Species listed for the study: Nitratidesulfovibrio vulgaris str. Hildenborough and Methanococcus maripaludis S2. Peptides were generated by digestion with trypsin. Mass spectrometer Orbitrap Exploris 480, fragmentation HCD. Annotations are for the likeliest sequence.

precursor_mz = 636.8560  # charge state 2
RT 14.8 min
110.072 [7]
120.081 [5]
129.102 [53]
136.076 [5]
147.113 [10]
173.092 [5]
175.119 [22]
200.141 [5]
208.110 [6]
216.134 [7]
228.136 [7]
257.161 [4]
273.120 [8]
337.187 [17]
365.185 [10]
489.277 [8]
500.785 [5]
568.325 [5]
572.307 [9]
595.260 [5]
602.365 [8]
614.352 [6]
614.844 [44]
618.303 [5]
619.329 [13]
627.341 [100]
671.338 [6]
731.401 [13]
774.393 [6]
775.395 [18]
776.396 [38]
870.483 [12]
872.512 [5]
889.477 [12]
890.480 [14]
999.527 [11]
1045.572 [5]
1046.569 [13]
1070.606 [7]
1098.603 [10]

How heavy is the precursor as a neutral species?
1271.697 Da = 2 × (m/z − 1.00728).

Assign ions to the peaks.
- y1, 175.12
- y4, 489.28
- y5, 602.37
- y6, 731.40
- b3, 273.12
- b6, 671.34
- b9, 999.53
- b10, 1098.60
- y2-NH3, 257.16
- y7-NH3, 870.48

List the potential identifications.
TGNIREITNVR
Conf.: 99%